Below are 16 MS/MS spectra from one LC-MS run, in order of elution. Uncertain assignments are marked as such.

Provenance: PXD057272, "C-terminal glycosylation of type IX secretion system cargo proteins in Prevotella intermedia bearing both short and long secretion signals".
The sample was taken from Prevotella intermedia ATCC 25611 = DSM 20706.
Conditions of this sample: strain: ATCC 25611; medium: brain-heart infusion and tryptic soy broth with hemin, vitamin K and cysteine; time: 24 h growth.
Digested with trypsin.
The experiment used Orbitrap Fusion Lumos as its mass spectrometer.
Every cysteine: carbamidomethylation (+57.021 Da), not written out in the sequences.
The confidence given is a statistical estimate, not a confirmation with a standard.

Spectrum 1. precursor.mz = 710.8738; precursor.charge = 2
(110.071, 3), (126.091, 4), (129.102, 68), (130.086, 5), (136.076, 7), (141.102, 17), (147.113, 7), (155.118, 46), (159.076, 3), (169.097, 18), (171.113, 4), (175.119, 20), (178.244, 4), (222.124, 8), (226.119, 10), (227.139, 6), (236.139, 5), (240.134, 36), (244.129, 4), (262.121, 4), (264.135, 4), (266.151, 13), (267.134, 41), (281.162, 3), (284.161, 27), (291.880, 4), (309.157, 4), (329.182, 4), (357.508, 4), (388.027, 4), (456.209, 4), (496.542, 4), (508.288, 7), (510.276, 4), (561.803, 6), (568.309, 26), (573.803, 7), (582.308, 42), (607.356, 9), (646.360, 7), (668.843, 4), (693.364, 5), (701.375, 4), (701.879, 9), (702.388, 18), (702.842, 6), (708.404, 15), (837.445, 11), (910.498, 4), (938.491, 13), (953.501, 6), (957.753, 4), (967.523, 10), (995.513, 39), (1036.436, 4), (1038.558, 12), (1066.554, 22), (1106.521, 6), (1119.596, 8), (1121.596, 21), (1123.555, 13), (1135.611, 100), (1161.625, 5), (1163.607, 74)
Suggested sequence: EKPAGTETVYK(ac)R (prob. 0.90)
Formula: C62H101N17O21; Precursor mass error: -1.9 ppm; Order not fixed by the main ion series: Y10-K11
Peak annotations: immonium K(ac)-NH3 (126.09); immonium Y (136.08); y1 (175.12); int(PAG) (226.12); b2-H2O (240.13); int(PAGTE) (456.21); y3 (508.29); y10^2 (582.31); y4 (607.36); y11^2 (646.36); y5 (708.40); y6 (837.45); y7 (938.49); y8 (995.51); y9 (1066.55); y10 (1163.61)

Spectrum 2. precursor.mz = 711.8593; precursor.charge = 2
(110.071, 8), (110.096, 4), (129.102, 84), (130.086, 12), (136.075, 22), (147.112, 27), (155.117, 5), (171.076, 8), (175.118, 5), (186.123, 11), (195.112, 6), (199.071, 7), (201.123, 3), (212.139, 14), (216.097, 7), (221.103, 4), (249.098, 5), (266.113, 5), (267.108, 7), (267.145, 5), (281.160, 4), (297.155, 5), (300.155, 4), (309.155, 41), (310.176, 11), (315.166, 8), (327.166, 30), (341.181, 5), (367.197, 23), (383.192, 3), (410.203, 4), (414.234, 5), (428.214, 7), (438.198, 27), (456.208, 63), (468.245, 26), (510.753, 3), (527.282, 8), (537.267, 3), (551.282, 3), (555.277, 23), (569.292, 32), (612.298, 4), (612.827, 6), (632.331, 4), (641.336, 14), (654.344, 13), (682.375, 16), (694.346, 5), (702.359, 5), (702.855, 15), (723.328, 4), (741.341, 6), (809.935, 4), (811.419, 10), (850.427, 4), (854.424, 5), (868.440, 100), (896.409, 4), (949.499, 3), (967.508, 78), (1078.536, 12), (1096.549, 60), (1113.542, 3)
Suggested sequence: (+26)-DGKEVGEITTGYK (prob. 0.90)
Precursor mass error: +0.2 ppm; Protein's organism: Prevotella intermedia; Order not fixed by the main ion series: none
Peak annotations: y1-H2O (129.10); y1-NH3 (130.09); immonium Y (136.08); y1 (147.11); a2 (171.08); int(GK) (186.12); b2 (199.07); int(GKE-H2O) (297.16); int(GEI) (300.16); b3-H2O (309.16); y2 (310.18); int(GKE) (315.17); b3 (327.17); y3 (367.20); int(GKEV) (414.23); a4 (428.21); b4-H2O (438.20); b4 (456.21); y4 (468.25); a5 (527.28); b5-H2O (537.27); y5-H2O (551.28); b5 (555.28); y5 (569.29); b6 (612.30); y11^2 (612.83); y12-H2O^2 (632.33); y12^2 (641.34); y6 (682.38); precursor-H2O^2 (702.86); b7-H2O (723.33); b7 (741.34); y7 (811.42); y8-H2O (850.43); b8 (854.42); y8 (868.44); y9-H2O (949.50); y9 (967.51); y10-H2O (1078.54); y10 (1096.55); b11 (1113.54)

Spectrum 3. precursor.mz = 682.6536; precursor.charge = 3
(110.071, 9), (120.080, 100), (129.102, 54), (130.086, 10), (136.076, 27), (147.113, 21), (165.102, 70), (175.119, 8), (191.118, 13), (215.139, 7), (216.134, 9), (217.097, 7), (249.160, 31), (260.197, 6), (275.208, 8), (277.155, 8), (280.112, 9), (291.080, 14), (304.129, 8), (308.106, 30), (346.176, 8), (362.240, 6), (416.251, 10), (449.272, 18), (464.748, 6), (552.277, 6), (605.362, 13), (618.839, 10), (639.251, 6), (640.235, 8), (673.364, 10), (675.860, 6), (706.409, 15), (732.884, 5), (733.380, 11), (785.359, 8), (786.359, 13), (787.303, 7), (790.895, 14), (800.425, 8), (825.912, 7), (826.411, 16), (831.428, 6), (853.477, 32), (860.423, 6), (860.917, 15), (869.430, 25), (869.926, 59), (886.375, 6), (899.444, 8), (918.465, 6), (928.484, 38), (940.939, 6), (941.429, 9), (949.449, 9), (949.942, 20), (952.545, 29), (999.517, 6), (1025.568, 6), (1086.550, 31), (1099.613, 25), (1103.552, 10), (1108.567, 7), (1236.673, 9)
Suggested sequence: FCSADN(deam)NHFVFTGVSSKK (prob. 0.75); alternatively FCSADNN(deam)HFVFTGVSSKK (prob. 0.10); alternatively FCSADNNHFVFTGVSSKK via the M+1 peak (prob. 0.10)
Peak annotations (best match): immonium H (110.07); immonium F (120.08); y1-H2O (129.10); y1-NH3 (130.09); y1 (147.11); y4-H2O^2 (216.13); y2 (275.21); a2 (280.11); b2 (308.11); y3 (362.24); y4 (449.27); y6 (605.36); y11^2 (618.84); y12^2 (675.86); y7 (706.41); y13^2 (733.38); y14^2 (790.90); y15^2 (826.41); y8 (853.48); y16-H2O^2 (860.92); y16^2 (869.93); b16^2 (886.38); y17-H2O^2 (940.94); y17^2 (949.94); y9 (952.55); y10 (1099.61); y11 (1236.67)

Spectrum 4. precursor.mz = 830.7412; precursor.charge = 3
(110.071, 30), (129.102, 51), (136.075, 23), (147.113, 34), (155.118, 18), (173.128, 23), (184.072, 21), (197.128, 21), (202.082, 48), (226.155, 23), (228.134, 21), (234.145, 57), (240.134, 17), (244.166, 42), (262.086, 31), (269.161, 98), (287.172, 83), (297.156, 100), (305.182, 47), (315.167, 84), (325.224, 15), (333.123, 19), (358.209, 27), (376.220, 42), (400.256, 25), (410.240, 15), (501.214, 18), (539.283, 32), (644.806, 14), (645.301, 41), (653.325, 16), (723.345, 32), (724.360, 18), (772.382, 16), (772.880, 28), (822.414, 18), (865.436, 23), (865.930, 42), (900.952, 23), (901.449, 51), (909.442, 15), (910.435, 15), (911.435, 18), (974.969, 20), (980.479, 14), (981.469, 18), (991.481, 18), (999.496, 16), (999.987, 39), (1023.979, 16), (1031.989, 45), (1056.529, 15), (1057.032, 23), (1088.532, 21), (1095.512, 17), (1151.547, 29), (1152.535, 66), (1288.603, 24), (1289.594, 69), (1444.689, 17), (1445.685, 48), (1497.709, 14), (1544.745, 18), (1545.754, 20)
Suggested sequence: GGSIINM(ox)ASVVGVHGNAGQ(deam)ANYAASK (prob. 0.50); alternatively GGSIINM(ox)ASVVGVHGN(deam)AGQANYAASK (prob. 0.45)
Protein's organism: Prevotella intermedia
Peak annotations (best match): immonium H (110.07); y1-H2O (129.10); immonium Y (136.08); y1 (147.11); b3-H2O (184.07); b3 (202.08); int(IN) (228.13); y2 (234.15); int(NM(ox)) (262.09); y3-H2O (287.17); b4-H2O (297.16); y3 (305.18); b4 (315.17); int(NM(ox)A) (333.12); y4-H2O (358.21); y4 (376.22); b5-H2O (410.24); y5 (539.28); y13^2 (645.30); y6 (653.33); y15^2 (723.35); y7 (724.36); y16^2 (772.88); y17^2 (822.41); y18^2 (865.93); y19^2 (901.45); y9 (910.44); y20^2 (974.97); y10 (981.47); y21-CH4SO^2 (999.99); y21^2 (1031.99); y22-CH4SO^2 (1056.53); y22-CH4SO^2 13C (1057.03); y22^2 (1088.53); y11 (1095.51); y12 (1152.54); y13 (1289.59); y15 (1445.69); y16 (1544.75); y16 13C (1545.75)

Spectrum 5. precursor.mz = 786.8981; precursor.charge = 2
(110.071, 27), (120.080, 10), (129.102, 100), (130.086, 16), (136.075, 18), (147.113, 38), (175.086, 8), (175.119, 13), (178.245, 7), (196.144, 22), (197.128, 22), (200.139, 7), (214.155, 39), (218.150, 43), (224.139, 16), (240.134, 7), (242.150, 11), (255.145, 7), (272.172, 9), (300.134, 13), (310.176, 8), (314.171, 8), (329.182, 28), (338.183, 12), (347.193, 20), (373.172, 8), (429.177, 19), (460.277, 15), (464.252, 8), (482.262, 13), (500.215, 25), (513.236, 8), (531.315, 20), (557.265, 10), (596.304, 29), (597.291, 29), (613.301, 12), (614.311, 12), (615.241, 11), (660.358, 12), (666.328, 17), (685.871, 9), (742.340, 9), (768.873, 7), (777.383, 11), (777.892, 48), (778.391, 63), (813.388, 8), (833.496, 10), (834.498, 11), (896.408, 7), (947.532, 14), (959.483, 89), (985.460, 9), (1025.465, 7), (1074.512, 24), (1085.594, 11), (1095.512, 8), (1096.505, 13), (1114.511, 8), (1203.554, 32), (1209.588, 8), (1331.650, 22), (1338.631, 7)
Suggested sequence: QLKEDPW(ox)EAIEAK (prob. 0.65); alternatively QLKEDP(ox)WEAIEAK (prob. 0.05)
Peak annotations (best match): y1-H2O (129.10); y1-NH3 (130.09); y1 (147.11); y2-H2O (200.14); a2 (214.16); y2 (218.15); b2-H2O (224.14); b2 (242.15); int(PW(ox)) (300.13); int(EAI) (314.17); y3-H2O (329.18); y3 (347.19); int(KED) (373.17); int(PW(ox)E) (429.18); y4 (460.28); b4-NH3 (482.26); int(PW(ox)EA) (500.22); b8-NH3^2 (513.24); y5 (531.32); b9^2 (557.27); b5-H2O (596.30); b5-NH3 (597.29); int(PW(ox)EAI) (613.30); b5 (614.31); y6 (660.36); y11^2 (666.33); int(PW(ox)EAIE) (742.34); precursor-H2O^2 (777.89); precursor-NH3^2 (778.39); b7-NH3 (896.41); y8 (959.48); b8-NH3 (1025.47); y9 (1074.51); b9-H2O (1095.51); b9-NH3 (1096.51); y10 (1203.55); b10-NH3 (1209.59); y11 (1331.65); b11-NH3 (1338.63)

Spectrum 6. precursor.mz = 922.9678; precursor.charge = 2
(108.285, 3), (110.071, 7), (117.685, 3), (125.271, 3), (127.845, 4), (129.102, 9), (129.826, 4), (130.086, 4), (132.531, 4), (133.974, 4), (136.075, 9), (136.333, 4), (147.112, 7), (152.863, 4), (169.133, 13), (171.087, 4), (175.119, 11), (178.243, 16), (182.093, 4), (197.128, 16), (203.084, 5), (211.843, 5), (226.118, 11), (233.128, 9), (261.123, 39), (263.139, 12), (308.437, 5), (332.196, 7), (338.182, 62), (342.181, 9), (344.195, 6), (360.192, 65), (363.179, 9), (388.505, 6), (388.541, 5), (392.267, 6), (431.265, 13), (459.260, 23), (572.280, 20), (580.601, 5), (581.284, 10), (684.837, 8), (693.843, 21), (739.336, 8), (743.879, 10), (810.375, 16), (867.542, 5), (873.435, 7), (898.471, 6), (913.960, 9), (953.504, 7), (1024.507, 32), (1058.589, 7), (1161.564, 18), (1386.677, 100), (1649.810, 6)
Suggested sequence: VP(ox)FVPQHTLAANTDYR (prob. 0.30)
Peak annotations: immonium H (110.07); immonium Y (136.08); int(VP-CO) (169.13); y1 (175.12); int(VP) (197.13); int(PQ) (226.12); int(P(ox)F-CO) (233.13); int(P(ox)F) (261.12); a3 (332.20); y2 (338.18); b3-H2O (342.18); int(FVP) (344.20); b3 (360.19); int(PQH) (363.18); a4 (431.27); b4 (459.26); y10-H2O^2 (572.28); y10^2 (581.28); y12-H2O^2 (684.84); y12^2 (693.84); y6 (739.34); y7 (810.38); y15^2 (873.44); precursor-H2O^2 (913.96); y9 (1024.51); y10 (1161.56); y12 (1386.68)

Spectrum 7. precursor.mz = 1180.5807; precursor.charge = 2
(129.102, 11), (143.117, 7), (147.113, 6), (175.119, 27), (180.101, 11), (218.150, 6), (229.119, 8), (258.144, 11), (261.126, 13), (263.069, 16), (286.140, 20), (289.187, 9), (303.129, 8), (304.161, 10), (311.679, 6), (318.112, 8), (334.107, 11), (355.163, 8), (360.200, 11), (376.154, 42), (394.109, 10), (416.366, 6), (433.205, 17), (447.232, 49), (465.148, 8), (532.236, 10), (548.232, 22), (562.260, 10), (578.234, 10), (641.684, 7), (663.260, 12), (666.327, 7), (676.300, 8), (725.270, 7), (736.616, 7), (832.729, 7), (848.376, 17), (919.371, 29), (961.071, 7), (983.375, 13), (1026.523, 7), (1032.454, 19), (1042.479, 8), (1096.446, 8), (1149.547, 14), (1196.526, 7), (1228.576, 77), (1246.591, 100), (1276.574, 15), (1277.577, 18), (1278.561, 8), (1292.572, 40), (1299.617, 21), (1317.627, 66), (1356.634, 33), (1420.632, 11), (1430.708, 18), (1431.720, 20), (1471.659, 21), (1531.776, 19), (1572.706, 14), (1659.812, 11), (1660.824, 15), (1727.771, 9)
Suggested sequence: LDGISNTQTIAPSTLGKDDEER (prob. 0.99)
Formula: C97H162N28O40; Precursor mass error: -1.5 ppm; Specificity: one end was not made by the enzyme; Order not fixed by the main ion series: L1-D2, I4-T7, S13-L15, G16-K17
Peak annotations: y1 (175.12); b2 (229.12); a3 (258.14); b3 (286.14); int(SNT) (303.13); y2 (304.16); y3 (433.21); y4 (548.23); y5 (663.26); y7 (848.38); b10-NH3 (1026.52); y10 (1149.55); y11-H2O (1228.58); y11 (1246.59); y12-H2O (1299.62); y12 (1317.63); y13 (1430.71); y13 13C (1431.72); y14 (1531.78); y15 (1659.81); y15 13C (1660.82)

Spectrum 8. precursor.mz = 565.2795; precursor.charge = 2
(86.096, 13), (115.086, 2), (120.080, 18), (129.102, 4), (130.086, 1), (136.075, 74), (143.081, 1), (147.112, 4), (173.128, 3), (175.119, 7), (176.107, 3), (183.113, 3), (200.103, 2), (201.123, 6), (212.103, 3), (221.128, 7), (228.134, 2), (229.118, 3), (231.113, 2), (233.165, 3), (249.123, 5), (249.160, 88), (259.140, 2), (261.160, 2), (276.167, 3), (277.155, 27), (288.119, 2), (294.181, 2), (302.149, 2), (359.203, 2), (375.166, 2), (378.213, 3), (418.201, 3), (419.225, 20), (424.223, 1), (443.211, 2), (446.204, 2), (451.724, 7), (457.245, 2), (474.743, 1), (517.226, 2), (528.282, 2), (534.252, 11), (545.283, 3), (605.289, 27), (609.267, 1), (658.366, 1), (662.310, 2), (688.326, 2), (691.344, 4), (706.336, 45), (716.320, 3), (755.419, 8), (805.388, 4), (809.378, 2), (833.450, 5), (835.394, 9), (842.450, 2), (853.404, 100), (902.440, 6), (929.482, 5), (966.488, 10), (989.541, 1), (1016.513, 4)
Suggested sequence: YLFTADE(me)TR (prob. 0.90)
Formula: C51H76N12O17; Precursor mass error: -0.6 ppm; Order not fixed by the main ion series: none
Peak annotations: immonium L/I (86.10); immonium F (120.08); immonium Y (136.08); y1 (175.12); int(FT-CO) (221.13); int(FT-H2O) (231.11); int(LF-CO) (233.17); int(FT) (249.12); a2 (249.16); int(LF) (261.16); y2 (276.17); b2 (277.16); int(TAD) (288.12); y7-H2O^2 (418.20); y3 (419.23); b3 (424.22); y8-H2O^2 (474.74); y4-NH3 (517.23); y4 (534.25); y5 (605.29); y6-H2O (688.33); y6 (706.34); y7-H2O (835.39); y7 (853.40); y8 (966.49)

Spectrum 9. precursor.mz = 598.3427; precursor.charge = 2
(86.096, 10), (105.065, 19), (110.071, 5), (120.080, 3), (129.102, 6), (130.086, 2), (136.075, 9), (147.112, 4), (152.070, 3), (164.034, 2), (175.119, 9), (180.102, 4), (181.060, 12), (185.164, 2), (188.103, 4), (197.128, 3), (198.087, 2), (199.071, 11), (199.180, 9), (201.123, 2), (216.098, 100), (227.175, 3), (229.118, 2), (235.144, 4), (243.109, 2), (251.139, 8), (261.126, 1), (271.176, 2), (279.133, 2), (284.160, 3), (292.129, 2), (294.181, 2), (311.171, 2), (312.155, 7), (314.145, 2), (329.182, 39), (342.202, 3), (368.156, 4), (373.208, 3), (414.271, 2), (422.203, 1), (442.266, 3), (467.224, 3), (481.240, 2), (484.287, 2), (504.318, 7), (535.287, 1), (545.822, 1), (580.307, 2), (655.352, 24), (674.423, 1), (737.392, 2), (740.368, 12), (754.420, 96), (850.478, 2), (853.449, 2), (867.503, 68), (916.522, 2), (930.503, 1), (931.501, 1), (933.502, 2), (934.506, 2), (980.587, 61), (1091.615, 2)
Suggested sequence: SQLIVNGN(-nh3)VIR (prob. 0.45); alternatively SQLIVN(-nh3)GNVIR (prob. 0.15)
Peak annotations (best match): immonium L/I (86.10); y1 (175.12); a2 (188.10); b2-H2O (198.09); b2-NH3 (199.07); int(LI-CO) (199.18); b2 (216.10); int(LI) (227.18); y2-NH3 (271.18); b3-H2O (311.17); b3-NH3 (312.16); b3 (329.18); int(VNGN(-nh3)) (368.16); a4 (414.27); b4 (442.27); y4 (484.29); y6 (655.35); y7-NH3 (737.39); y7 (754.42); y8-NH3 (850.48); y8 (867.50); y9 (980.59); y10-NH3 (1091.62)

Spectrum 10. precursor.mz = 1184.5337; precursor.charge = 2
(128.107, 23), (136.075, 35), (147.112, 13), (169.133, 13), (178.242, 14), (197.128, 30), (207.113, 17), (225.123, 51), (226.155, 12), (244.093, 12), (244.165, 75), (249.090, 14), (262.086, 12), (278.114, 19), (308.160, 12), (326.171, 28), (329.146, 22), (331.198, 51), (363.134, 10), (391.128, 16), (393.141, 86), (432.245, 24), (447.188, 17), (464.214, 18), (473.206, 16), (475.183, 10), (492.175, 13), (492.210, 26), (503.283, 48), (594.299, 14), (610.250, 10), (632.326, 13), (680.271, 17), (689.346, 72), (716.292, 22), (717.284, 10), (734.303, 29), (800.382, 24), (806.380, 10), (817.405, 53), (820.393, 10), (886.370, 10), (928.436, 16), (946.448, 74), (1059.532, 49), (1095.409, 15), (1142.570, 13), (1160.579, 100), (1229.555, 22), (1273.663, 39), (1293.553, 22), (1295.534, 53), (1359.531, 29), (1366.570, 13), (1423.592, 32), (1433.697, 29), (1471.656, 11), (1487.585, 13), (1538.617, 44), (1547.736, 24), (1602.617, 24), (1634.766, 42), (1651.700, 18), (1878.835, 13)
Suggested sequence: (ac)-LSTM(ox)NESNCITLEQGEATSPK (prob. 0.70)
Peak annotations: a1 (128.11); y1 (147.11); b2-H2O (225.12); y2-H2O (226.16); int(NE) (244.09); y2 (244.17); int(TM(ox)) (249.09); int(M(ox)N) (262.09); b3-H2O (326.17); y3 (331.20); int(TM(ox)N) (363.13); int(M(ox)NE) (391.13); y4 (432.25); b4-H2O (473.21); int(TM(ox)NE) (492.18); y5 (503.28); y6 (632.33); y7 (689.35); b6-H2O (716.29); b6 (734.30); y8-NH3 (800.38); y8 (817.41); y9-H2O (928.44); y9 (946.45); y10 (1059.53); b9 (1095.41); y11-H2O (1142.57); y11 (1160.58); y12 (1273.66); y13 (1433.70); y14 (1547.74); y15 (1634.77)

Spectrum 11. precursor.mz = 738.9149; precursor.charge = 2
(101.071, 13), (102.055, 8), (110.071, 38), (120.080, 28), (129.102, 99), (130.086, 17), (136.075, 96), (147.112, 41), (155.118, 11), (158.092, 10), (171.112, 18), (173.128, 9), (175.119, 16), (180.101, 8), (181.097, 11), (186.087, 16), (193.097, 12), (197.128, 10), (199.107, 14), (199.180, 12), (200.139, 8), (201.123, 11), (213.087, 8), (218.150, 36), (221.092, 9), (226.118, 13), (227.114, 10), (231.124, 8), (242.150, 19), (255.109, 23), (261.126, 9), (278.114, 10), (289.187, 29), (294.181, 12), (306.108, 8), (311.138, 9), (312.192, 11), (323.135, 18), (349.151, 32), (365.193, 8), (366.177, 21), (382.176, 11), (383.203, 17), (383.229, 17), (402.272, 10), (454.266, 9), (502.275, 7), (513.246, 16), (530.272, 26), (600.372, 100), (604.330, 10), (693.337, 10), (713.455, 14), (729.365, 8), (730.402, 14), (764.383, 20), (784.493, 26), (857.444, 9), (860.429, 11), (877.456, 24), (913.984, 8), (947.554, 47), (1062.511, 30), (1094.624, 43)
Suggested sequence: (+26)-NNKFYAIPTIAAK (prob. 0.90)
Precursor mass error: +1.1 ppm; Order not fixed by the main ion series: N1-N2, P8-T9
Peak annotations: immonium F (120.08); y1-H2O (129.10); y1-NH3 (130.09); immonium Y (136.08); y1 (147.11); int(PT-CO) (171.11); int(PT-H2O) (181.10); int(PT) (199.11); y2-H2O (200.14); y2-NH3 (201.12); y2 (218.15); a2 (227.11); b2 (255.11); y3 (289.19); int(IPT-H2O) (294.18); int(FY) (311.14); int(IPT) (312.19); b3-H2O (365.19); b3-NH3 (366.18); int(FYA) (382.18); b3 (383.20); int(AIPT) (383.23); y4 (402.27); int(PTIAA) (454.27); a4 (502.28); b4-NH3 (513.25); b4 (530.27); y6 (600.37); b5 (693.34); y7 (713.46); precursor-NH3^2 (730.40); y8 (784.49); b7-NH3 (860.43); b7 (877.46); y9 (947.55); y10 (1094.62)

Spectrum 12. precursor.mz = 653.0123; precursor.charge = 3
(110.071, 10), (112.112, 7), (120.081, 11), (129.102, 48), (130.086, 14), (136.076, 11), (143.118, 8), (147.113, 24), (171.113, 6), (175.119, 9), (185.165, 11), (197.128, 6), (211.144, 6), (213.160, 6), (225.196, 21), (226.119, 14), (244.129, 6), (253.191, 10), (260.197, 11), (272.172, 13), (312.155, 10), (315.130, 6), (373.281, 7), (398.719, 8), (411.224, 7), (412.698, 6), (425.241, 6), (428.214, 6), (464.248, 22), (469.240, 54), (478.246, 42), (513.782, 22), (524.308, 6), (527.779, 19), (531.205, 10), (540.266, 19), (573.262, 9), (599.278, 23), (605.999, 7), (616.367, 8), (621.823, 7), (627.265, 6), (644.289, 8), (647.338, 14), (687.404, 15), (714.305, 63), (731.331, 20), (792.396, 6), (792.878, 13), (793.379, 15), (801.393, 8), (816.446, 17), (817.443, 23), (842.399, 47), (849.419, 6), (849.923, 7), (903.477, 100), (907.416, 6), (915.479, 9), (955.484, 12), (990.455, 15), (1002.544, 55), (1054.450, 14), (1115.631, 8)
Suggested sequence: (+26)-DRETADKLVSEANELIK (prob. 0.55)
Peak annotations: y1-H2O (129.10); y1-NH3 (130.09); y1 (147.11); int(LV-CO) (185.17); int(LV) (213.16); int(DK) (244.13); y2 (260.20); int(EAN) (315.13); y3 (373.28); b7-H2O^2 (412.70); int(ANEL) (428.21); b8-H2O^2 (469.24); b8^2 (478.25); b9^2 (527.78); b5 (599.28); y16^3 (606.00); y5 (616.37); precursor-NH3^3 (647.34); y6 (687.40); b6 (714.31); b14^2 (792.88); b14^2 13C (793.38); y7 (816.45); b7 (842.40); b15^2 (849.42); b15^2 13C (849.92); y8 (903.48); b8 (955.48); y9 (1002.54); y10 (1115.63)

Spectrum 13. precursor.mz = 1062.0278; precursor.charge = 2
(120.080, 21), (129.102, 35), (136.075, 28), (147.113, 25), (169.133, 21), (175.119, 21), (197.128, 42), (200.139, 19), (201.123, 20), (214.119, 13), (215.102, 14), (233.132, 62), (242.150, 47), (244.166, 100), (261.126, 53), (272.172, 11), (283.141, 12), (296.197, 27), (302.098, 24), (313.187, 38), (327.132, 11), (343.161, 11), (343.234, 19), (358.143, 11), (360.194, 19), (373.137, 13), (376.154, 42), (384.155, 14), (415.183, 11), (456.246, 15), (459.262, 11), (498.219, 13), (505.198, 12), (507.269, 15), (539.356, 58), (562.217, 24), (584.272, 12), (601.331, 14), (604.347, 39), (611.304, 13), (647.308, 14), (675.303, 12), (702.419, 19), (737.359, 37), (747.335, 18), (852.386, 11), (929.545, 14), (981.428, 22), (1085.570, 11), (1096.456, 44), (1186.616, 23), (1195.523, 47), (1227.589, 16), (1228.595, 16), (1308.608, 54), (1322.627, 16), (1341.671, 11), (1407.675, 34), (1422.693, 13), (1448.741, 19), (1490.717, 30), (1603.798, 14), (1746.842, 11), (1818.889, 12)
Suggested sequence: none found

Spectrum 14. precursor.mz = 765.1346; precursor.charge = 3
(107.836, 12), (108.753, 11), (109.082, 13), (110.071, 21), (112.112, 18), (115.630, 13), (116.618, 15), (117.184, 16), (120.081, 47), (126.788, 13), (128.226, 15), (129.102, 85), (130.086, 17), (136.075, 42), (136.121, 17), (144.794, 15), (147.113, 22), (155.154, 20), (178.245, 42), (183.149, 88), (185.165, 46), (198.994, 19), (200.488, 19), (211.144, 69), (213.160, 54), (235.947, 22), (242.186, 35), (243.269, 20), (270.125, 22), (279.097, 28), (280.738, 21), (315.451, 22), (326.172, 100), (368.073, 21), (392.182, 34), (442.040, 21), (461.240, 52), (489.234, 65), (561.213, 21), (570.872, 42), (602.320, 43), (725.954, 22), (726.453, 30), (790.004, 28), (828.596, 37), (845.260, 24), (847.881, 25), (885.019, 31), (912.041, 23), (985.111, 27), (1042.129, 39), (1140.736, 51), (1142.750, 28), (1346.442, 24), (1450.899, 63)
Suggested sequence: (+26)-IADYLIKPVNPSQILLTLKK (prob. 0.40)
Peak annotations: a1 (112.11); y1-H2O (129.10); y1-NH3 (130.09); immonium Y (136.08); y1 (147.11); a2 (183.15); b2 (211.14); int(IK) (242.19); int(DY) (279.10); b3 (326.17); int(DYL) (392.18); a4 (461.24); b4 (489.23); y10^2 (570.87); b5 (602.32); y13^2 (725.95); y13^2 13C (726.45); y14^2 (790.00); y7 (828.60); y18^2 (1042.13); y10 (1140.74); y13 (1450.90)

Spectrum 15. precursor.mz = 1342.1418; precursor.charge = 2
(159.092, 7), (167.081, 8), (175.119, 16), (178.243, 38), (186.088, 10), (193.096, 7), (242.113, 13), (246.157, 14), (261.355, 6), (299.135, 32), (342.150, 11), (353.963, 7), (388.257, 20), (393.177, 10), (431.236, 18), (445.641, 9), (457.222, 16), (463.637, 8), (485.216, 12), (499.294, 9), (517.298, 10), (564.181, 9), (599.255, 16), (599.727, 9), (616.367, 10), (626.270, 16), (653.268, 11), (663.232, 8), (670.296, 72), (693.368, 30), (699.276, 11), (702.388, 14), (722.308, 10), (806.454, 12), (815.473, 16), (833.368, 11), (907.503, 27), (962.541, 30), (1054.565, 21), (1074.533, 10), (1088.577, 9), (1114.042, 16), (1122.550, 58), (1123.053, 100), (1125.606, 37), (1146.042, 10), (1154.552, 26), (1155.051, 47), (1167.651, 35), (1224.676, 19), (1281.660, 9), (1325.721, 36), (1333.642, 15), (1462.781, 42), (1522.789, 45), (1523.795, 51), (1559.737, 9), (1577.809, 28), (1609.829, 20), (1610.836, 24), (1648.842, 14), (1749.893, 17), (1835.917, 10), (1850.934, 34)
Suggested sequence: (+26)-TGGGWNAYTTADHTVYFLTGIAANR (prob. 0.90)
Precursor mass error: -5.1 ppm; Order not fixed by the main ion series: T1-G3, T19-I21, A22-N24
Peak annotations: immonium W (159.09); b2-H2O (167.08); y1 (175.12); b3 (242.11); b4 (299.14); y4 (431.24); a5 (457.22); b5 (485.22); b6 (599.26); b7-NH3 (653.27); b7 (670.30); y7 (702.39); y8 (815.47); y9 (962.54); y10 (1125.61); y11 (1224.68); y12 (1325.72); precursor-NH3^2 (1333.64); y13 (1462.78); y14 (1577.81); y15 (1648.84); y16 (1749.89); y17 (1850.93)

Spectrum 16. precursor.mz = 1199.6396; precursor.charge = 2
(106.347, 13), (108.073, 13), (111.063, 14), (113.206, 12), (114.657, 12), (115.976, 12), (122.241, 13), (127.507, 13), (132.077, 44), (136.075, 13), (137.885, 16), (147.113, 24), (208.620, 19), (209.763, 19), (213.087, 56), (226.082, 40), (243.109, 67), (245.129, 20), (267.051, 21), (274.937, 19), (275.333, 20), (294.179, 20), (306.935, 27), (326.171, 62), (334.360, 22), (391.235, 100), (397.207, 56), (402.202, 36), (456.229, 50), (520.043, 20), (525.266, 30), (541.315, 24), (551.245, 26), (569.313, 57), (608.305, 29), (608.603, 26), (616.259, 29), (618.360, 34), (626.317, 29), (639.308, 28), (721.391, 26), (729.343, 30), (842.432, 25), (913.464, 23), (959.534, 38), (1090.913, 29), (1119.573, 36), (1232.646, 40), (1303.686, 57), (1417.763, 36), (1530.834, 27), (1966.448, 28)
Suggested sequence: NQPDLAQTLIALCPIMNIPFK via the M+1 peak (prob. 0.99)
Formula: C108H177N27O30S2; Protein's organism: Prevotella intermedia; Order not fixed by the main ion series: N1-Q2, P3-A6, Q7-I10, P14-M16, N17-I18
Peak annotations: y1 (147.11); b2-NH3 (226.08); b2 (243.11); y2 (294.18); int(PDL) (326.17); y3 (391.24); int(PDLA) (397.21); int(PIMN) (456.23); int(PDLAQ) (525.27); b5-NH3 (551.25); int(PIMNI) (569.31); y10-NH3^2 (608.31); y5 (618.36); int(PDLAQT) (626.32); b6 (639.31); y8 (959.53); y9 (1119.57); y10 (1232.65); y11 (1303.69)